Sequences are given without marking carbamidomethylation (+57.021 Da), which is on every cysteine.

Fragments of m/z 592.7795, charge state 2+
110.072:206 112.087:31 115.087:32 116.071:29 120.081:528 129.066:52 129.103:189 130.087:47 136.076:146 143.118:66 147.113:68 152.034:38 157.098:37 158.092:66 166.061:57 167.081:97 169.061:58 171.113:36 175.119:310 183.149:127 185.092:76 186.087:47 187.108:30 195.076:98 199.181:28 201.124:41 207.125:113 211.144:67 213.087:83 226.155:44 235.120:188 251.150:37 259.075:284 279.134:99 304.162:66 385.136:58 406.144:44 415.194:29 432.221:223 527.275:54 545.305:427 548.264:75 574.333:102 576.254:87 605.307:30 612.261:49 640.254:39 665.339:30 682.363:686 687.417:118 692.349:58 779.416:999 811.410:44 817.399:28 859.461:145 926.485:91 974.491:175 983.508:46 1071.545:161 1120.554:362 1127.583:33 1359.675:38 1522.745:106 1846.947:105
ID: (pyro)-QM(ox)FPHLQER (secure)
Mods: cyclisation to pyroglutamate on the N-terminus and oxidation on M2 | Formula: C52H77N15O15S | Calculated mass: 1183.5444 Da | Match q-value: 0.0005 | Stretches of unproven order: Q1-M2
Ions assigned: [(779.416, "y6"), (682.363, "y5"), (120.081, "immonium F"), (545.305, "y4"), (175.119, "y1"), (259.075, "b2"), (432.221, "y3"), (110.072, "immonium H"), (235.120, "internal PH"), (207.125, "internal PH-CO"), (195.076, "b2-CH4SO"), (926.485, "y7"), (576.254, "b5-CH4SO"), (158.092, "y1-NH3"), (304.162, "y2"), (612.261, "a5"), (406.144, "b3"), (640.254, "b5"), (251.150, "internal HL"), (112.087, "immonium R-NH3"), (605.307, "internal PHLQE"), (665.339, "y5-NH3"), (415.194, "y3-NH3"), (817.399, "b7-CH4SO")]

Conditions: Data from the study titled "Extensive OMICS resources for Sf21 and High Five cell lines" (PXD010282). The study's record names Spodoptera frugiperda and Trichoplusia ni. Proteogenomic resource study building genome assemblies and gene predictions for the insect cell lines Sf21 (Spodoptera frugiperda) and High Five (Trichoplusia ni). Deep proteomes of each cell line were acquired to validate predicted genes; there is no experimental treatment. Experimental condition: strain: Sf21; material: cells; extract: tryptic peptides, high pH reversed-phase prefractionated; method: MaxQuant Andromeda peak list, HCD FTMS. The enzyme used for digestion was trypsin. Peaks come from MaxQuant's processed lists, in which most multiply charged fragments are given as 1+.